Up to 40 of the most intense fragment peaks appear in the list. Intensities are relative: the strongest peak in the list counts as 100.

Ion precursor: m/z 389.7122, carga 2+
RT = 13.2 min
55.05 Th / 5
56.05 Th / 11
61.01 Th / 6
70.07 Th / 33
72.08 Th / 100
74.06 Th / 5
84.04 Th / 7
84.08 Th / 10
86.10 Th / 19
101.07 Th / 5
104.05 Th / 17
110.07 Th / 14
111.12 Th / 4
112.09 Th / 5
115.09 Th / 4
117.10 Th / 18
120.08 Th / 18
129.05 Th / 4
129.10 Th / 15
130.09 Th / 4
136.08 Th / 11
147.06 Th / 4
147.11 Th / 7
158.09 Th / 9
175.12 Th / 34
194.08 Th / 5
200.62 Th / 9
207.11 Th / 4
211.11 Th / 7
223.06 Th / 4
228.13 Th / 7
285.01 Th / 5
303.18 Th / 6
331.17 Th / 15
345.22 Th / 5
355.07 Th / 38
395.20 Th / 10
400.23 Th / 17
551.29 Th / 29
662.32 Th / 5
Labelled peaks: 175.12: y1 +R; 395.20: y3 +GY; 551.29: y5 +GV; 228.13: b2 +VQ; 158.09: y1-NH3; 662.32: y6-NH3; 211.11: b2-NH3; 72.08: imm(V); 84.04: imm(Q-NH3); 101.07: imm(Q); 112.09: imm(R-NH3); 136.08: imm(Y)
Candidate: VQGVGYR (fair, 70%)

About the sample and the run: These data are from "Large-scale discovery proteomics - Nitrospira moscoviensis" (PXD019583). The analysed material came from Nitrospira moscoviensis. Sample details: run type: fraction series; strain: M-1; genome: NZ_CP011801.1; material: cells; medium: NOB mineral salts medium with nitrite; setting: membrane bioreactor, steady state; extract: soluble protein fraction, high pH reversed-phase fractionated; fraction: high pH fraction 3. The protease used was trypsin. Acquisition was done on Q Exactive.